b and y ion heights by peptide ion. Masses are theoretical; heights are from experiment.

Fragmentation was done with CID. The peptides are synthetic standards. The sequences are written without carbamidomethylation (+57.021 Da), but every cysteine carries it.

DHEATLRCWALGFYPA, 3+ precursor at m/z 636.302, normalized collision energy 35
187.108 3 y2
227.090 1 b4++
253.093 1 b2
334.156 1 b6++
350.171 4 y3
382.136 1 b3
412.206 1 b7++
453.173 1 b4
492.222 1 b8++
497.239 1 y4
554.221 1 b5
554.261 1 y5
585.261 1 b9++
620.780 2 b10++
620.800 2 y10++
667.305 1 b6
667.345 1 y6
677.322 4 b11++
677.342 4 y11++
705.833 3 b12++
738.382 1 y7
763.385 1 y13++
779.367 24 b13++
823.406 1 b7
860.899 100 b14++
896.435 1 y15++
909.425 1 b15++
924.461 1 y8
983.436 1 b8
1084.492 1 y9
1169.516 1 b9
1240.553 1 b10
1240.593 1 y10
1353.637 1 b11
1353.677 1 y11
1410.658 1 b12
1557.727 1 b13

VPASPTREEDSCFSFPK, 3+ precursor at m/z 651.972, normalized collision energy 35
196.121 1 y3++
197.128 4 b2
244.166 4 y2
268.166 2 b3
313.171 1 y5++
355.198 3 b4
355.203 3 b7++
391.234 1 y3
393.186 1 y6++
419.725 1 b8++
436.702 1 y7++
452.250 1 b5
478.266 1 y4
484.246 1 b9++
494.216 1 y8++
541.759 6 b10++
553.298 1 b6
585.275 1 b11++
625.334 4 y5
701.309 2 y11++
709.399 1 b7
738.825 1 b13++
751.833 1 y12++
782.341 1 b14++
785.365 2 y6
800.359 40 y13++
838.442 1 b8
843.875 40 y14++
855.875 2 b15++
872.397 7 y7
879.394 100 y15++
927.920 30 y16++
967.484 1 b9
987.424 2 y8
1082.511 1 b10
1116.467 1 y9
1245.509 1 y10
1563.674 1 b14

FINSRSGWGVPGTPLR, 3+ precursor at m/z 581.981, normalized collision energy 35
175.119 1 y1
193.132 1 y3++
261.160 2 b2
272.166 1 y5++
288.203 1 y2
320.692 50 y6++
353.188 1 b6++
370.227 1 y7++
375.203 1 b3
385.256 3 y3
398.737 1 y8++
462.235 1 b4
474.738 2 b8++
486.303 3 y4
491.777 1 y9++
503.249 5 b9++
520.288 1 y10++
543.325 17 y5
552.783 86 b10++
563.804 6 y11++
601.309 4 b11++
618.336 1 b5
629.820 1 b12++
640.378 100 y6
680.344 2 b13++
685.370 2 y13++
705.368 1 b6
739.446 1 y7
742.392 17 y14++
762.389 1 b7
785.412 1 b15++
796.468 2 y8
798.934 1 y15++
948.469 1 b8
982.547 1 y9
1005.490 2 b9
1039.568 1 y10
1104.558 24 b10
1201.611 1 b11
1258.633 1 b12
1282.702 1 y12

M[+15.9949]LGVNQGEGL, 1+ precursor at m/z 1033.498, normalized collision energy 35
318.148 5 b3
318.166 5 y3
375.187 2 y4
417.217 9 b4
503.246 29 y5
531.260 28 b5
617.289 100 y6
659.318 60 b6
716.340 28 b7
716.357 28 y7
773.379 58 y8
845.382 89 b8
886.463 5 y9
902.404 36 b9